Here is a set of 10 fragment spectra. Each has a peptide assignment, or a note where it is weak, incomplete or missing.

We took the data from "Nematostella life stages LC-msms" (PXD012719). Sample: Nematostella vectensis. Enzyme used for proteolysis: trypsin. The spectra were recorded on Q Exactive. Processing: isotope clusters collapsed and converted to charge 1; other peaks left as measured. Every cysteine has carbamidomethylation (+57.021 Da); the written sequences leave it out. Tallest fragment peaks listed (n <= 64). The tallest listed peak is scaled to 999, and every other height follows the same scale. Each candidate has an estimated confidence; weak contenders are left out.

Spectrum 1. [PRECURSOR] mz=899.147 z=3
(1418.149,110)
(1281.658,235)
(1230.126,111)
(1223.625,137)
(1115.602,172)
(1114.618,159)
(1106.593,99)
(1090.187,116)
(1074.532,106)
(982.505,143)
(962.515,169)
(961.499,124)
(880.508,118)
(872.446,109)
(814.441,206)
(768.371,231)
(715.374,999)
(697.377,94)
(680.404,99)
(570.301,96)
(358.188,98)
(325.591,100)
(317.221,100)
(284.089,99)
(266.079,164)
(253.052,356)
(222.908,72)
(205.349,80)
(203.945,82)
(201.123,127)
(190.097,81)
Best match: unknown

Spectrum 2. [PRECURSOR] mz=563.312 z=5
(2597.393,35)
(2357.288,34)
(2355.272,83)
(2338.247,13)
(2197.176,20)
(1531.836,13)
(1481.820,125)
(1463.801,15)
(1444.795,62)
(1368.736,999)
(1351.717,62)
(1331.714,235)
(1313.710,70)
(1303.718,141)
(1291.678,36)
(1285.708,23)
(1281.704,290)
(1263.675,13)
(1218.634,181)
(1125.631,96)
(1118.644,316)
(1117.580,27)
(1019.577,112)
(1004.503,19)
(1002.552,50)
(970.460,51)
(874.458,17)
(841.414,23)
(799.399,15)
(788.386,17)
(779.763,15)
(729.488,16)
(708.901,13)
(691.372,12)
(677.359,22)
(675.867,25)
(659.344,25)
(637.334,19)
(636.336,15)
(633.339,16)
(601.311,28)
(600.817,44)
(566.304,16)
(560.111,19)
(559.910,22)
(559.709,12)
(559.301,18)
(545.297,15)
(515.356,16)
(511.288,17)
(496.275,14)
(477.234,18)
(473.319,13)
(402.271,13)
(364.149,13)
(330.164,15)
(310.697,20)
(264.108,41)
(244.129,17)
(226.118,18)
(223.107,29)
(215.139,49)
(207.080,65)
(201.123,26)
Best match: not identified

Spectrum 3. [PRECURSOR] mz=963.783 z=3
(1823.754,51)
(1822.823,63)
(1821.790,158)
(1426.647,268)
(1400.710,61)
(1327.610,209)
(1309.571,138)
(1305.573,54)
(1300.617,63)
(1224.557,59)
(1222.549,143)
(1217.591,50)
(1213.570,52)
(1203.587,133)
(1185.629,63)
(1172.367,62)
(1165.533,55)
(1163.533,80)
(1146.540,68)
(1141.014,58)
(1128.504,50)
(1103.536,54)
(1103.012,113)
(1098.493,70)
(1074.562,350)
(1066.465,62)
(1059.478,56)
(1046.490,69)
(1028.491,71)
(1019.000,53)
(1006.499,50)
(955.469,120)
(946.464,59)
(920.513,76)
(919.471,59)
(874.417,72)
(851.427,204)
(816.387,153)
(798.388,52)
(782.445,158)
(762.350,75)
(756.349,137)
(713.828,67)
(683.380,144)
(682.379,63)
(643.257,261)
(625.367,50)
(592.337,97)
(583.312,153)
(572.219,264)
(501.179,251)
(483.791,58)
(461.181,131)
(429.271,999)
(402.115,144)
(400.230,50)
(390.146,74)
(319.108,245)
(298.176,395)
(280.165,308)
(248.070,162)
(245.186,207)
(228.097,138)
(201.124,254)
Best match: none found

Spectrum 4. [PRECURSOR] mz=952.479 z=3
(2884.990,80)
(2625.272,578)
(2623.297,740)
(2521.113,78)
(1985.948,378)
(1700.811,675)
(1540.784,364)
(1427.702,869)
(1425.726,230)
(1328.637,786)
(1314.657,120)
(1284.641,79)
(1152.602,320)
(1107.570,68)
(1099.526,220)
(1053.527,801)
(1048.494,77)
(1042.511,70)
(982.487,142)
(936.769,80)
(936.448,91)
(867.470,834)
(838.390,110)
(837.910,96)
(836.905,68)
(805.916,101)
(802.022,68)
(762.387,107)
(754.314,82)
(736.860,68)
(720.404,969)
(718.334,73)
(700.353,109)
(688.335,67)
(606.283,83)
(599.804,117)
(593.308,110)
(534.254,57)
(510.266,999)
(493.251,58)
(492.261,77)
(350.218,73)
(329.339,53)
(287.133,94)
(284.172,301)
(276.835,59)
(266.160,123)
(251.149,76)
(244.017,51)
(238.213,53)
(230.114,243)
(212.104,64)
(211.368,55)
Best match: not identified

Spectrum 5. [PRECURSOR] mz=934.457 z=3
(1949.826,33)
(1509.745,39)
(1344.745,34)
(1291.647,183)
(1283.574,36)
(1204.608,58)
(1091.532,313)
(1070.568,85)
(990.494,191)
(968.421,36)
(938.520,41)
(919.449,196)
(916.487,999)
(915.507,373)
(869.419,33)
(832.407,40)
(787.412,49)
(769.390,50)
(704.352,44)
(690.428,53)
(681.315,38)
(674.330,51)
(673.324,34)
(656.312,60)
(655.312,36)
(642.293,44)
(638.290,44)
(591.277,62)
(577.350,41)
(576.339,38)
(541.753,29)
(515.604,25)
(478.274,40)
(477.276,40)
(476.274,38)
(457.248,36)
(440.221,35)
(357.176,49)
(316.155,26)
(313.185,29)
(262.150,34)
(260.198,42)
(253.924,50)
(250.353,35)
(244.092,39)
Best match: no peptide assigned

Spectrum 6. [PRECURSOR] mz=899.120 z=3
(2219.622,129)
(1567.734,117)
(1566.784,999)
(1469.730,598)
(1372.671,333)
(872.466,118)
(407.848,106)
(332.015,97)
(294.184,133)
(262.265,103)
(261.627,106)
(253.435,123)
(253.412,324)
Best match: FVTPLSLGGPCPPPTFTEVQEFFK - possible
Peak identities:
y2	294.184
y11	1372.671
y12	1469.730
y13	1566.784

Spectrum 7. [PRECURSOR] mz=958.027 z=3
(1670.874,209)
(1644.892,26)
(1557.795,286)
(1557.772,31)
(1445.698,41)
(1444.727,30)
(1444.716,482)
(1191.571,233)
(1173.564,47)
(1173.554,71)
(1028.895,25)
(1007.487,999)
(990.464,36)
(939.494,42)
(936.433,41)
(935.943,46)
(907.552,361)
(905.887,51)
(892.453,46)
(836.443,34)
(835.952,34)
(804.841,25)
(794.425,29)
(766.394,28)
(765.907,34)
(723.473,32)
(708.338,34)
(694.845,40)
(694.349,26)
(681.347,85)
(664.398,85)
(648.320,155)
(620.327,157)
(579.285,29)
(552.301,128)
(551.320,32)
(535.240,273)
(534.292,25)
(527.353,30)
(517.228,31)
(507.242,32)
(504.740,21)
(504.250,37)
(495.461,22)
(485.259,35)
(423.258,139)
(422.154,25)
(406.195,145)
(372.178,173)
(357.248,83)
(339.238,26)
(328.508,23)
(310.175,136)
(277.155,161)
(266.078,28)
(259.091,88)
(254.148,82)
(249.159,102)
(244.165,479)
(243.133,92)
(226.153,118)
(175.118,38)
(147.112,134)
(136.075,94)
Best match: no confident match

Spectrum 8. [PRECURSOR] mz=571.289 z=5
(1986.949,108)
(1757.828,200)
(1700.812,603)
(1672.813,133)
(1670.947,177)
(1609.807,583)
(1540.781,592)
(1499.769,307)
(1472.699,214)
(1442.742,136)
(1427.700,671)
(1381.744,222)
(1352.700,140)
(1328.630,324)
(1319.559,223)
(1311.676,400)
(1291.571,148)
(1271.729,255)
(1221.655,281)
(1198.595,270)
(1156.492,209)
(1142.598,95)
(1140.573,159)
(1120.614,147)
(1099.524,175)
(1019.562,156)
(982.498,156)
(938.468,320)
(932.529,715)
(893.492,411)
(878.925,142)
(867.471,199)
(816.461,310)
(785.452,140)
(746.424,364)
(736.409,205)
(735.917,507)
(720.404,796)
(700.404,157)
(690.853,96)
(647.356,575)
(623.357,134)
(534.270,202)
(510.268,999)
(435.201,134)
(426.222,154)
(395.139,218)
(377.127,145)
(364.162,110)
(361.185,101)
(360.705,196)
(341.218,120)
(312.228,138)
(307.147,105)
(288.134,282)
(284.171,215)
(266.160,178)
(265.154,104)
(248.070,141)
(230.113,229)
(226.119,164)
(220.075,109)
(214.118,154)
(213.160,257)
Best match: TQGPGGIHQSHLDVLCVADFPLPEHK - probable
PTMs: only the fixed ones
Monoisotopic mass: 2851.4075 Da
Backbone bonds with an ion: 10 of 25
Species: Nematostella vectensis
Order not fixed by the main ion series: T1-Q2, G3-D13, V17-A18, P21-L22, P23-E24, H25-K26
Peak identities:
y2	284.171
y4	510.268
y6	720.404
y6++	360.705
y7	867.471
y8	982.498
b2	230.113
b13	1328.630
b14	1427.700
b15	1540.781
b16	1700.812
y2-H2O	266.160
a16	1672.813
int PEH	364.162

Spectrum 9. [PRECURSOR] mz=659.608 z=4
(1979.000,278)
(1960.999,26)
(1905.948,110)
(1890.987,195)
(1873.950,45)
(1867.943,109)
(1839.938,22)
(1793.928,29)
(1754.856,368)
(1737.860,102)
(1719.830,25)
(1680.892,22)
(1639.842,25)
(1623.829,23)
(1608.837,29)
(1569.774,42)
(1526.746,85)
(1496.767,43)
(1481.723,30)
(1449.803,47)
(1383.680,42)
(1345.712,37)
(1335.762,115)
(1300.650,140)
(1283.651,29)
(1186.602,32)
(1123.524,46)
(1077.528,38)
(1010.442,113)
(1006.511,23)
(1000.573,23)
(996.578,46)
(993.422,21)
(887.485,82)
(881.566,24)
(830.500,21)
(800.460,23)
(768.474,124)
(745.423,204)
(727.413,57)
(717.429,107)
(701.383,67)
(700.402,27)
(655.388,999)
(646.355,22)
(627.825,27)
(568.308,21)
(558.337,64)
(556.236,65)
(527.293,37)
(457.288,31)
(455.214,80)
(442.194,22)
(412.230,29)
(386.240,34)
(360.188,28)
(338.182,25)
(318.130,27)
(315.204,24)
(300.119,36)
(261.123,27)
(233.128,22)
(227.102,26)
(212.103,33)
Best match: KKEPYVPNTENPELDILPTGRPK - confident
PTMs: none
Monoisotopic mass: 2634.4017 Da
Backbone bonds with an ion: 13 of 22
Species: Nematostella vectensis
Order not fixed by the main ion series: K1-E3, P4-Y5, N8-E10, P12-E13, G20-K23
Peak identities:
y4	457.288
y5	558.337
y6	655.388
y7	768.474
y9	996.578
y12	1335.762
y13	1449.803
y16	1793.928
y17	1890.987
b3	386.240
b5	646.355
b6	745.423
b10	1186.602
b11	1300.650
b13	1526.746
b14	1639.842
b15	1754.856
b16	1867.943
y17-NH3	1873.950
b6-H2O	727.413
a6	717.429
a16	1839.938
int PN	212.103
int EP	227.102
int PY-CO	233.128
int PY	261.123
int PTGR	412.230
int PNTE	442.194
int PELD	455.214
int PNTEN	556.236

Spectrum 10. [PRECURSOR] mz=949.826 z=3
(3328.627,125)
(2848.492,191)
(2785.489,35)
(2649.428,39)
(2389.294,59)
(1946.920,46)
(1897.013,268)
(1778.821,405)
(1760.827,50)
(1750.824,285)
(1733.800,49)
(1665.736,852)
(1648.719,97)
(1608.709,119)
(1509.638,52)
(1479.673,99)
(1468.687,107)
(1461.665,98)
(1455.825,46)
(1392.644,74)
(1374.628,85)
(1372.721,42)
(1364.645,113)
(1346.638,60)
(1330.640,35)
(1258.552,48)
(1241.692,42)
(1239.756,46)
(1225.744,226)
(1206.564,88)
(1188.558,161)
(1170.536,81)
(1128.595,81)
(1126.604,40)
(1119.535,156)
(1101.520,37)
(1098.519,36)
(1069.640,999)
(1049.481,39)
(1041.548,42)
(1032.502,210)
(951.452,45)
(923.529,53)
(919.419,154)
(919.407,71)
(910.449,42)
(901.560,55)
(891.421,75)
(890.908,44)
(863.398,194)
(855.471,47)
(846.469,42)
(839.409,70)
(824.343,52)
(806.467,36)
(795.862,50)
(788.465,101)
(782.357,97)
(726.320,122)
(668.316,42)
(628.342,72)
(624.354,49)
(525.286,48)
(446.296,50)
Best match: RSNYFNHLSSWSEGIPALGWVTVVK - confident
PTMs: none
Monoisotopic mass: 2846.4504 Da
Backbone bonds with an ion: 14 of 24
Species: Nematostella vectensis
Order not fixed by the main ion series: R1-F5, P16-A17, G19-V21, T22-K25
Peak identities:
y4	446.296
y7	788.465
y8	901.560
y10	1069.640
y12	1239.756
y14	1455.825
b5	668.316
b6	782.357
b7	919.419
b8	1032.502
b9	1119.535
b10	1206.564
b11	1392.644
b12	1479.673
b13	1608.709
b14	1665.736
b15	1778.821
b17	1946.920
b9-H2O	1101.520
b10-H2O	1188.558
b11-H2O	1374.628
b12-H2O	1461.665
b13-H2O++	795.862
b14-NH3	1648.719
b15-H2O	1760.827
a7	891.421
a11	1364.645
a15	1750.824
int PALGWV	624.354